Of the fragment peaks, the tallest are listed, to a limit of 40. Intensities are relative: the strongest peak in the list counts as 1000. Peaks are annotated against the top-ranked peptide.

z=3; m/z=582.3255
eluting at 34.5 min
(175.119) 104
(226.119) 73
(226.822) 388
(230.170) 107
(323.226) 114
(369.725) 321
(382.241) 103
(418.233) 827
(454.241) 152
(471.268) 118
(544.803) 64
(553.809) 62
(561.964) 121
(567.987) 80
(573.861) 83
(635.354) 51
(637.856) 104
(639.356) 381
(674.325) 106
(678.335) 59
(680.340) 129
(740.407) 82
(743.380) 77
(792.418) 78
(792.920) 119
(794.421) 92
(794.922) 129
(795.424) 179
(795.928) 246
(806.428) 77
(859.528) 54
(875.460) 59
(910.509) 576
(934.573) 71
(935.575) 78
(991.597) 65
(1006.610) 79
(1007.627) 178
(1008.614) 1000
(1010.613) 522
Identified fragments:
175.119	y1 +R
471.268	y4 +PQA
639.356	y6 +PA
740.407	y7 +T
910.509	y9 +GL
418.233	b5++
553.809	b8++ +GLT
637.856	b10++ +PA
454.241	y4-NH3
875.460	b6-NH3
544.803	b8-H2O++
Best match: [TMTpro]-RSATN[Deamidated]GLTPAPQAR
Confidence: favoured, 75%

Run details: The proteins had been digested by trypsin. The experiment used Orbitrap Fusion Lumos as its mass spectrometer.